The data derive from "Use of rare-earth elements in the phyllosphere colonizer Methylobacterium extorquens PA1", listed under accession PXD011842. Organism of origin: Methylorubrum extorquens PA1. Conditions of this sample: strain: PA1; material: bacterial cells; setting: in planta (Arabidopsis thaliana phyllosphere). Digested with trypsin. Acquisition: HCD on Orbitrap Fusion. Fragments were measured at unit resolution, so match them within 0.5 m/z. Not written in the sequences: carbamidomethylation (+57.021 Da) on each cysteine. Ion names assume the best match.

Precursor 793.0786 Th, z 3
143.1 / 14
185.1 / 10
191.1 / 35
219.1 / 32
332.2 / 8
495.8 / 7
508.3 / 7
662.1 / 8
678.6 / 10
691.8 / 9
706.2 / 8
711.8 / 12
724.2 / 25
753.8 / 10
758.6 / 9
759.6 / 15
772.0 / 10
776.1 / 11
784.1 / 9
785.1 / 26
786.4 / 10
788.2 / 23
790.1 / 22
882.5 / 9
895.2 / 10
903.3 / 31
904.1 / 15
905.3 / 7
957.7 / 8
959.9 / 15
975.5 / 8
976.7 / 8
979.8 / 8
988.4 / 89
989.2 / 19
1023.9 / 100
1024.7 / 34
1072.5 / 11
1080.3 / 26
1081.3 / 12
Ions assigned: 508.3 [y4], 975.5 [y9], 724.2 [y13^2+], 903.3 [y16^2+], 959.9 [y17^2+], 988.4 [y18^2+], 1023.9 [y19^2+], 1080.3 [y20^2+], 219.1 [b2], 332.2 [b3], 758.6 [b14^2+], 957.7 [y9-H2O], 191.1 [a2]
Rank 1: SMIAGLNEDERADLGALLYIGR (90%)
Calculated mass: 2376.2107 Da
Bonds covered: 9 of 21
Observed mass: 2376.214 Da
Order not fixed by the main ion series: S1-M2, N7-D9, E10-D13, G15-L18, Y19-R22